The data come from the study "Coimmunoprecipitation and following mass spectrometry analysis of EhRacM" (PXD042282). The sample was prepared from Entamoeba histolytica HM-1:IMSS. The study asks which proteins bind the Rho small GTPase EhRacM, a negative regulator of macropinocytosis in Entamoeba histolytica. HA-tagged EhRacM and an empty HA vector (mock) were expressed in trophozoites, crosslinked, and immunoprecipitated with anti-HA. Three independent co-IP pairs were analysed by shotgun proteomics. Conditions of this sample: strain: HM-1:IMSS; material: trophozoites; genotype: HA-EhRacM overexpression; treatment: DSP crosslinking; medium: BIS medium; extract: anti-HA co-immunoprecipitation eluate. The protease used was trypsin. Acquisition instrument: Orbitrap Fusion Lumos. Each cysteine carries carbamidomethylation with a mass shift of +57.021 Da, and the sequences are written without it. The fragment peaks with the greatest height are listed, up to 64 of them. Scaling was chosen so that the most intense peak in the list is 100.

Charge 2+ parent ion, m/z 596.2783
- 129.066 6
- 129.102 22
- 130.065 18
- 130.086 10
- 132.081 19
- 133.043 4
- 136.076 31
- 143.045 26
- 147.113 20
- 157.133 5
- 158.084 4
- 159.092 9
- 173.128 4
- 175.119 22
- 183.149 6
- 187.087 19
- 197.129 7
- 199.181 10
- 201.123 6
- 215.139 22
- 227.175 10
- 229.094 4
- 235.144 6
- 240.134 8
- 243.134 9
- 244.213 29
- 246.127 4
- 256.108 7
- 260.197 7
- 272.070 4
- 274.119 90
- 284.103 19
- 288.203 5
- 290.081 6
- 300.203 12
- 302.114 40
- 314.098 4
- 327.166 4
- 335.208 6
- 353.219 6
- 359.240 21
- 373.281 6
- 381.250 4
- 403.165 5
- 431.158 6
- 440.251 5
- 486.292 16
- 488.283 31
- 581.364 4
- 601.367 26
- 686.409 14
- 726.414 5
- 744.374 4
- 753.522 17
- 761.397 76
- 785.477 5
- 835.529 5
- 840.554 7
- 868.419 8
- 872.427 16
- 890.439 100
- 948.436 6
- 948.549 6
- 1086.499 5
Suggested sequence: DWECIEALR
Probability: 0.99
Mods: only the fixed ones
Molecular formula: C51H78N14O17S
Monoisotopic mass: 1190.5390 Da
Error: +2.5 ppm
Explained intensity: 54%
Cleavages seen: 7 of 8
Protein match: Phosphoribulokinase /uridine kinase family protein (EHI_087540, C4LXT6)
Organism: Entamoeba histolytica
Residues the ladder does not order: D1-W2
Fragment matches:
immonium C(cam) 133.043
immonium W 159.092
y1 175.119
internal IE-CO 215.139
internal IE 243.134
internal EC-H2O 272.070
a2 274.119
b2-H2O 284.103
y2 288.203
internal EC 290.081
b2 302.114
y3 359.240
a3 403.165
b3 431.158
y4 488.283
y5 601.367
y6-NH3 744.374
y6 761.397
y7-H2O 872.427
y7 890.439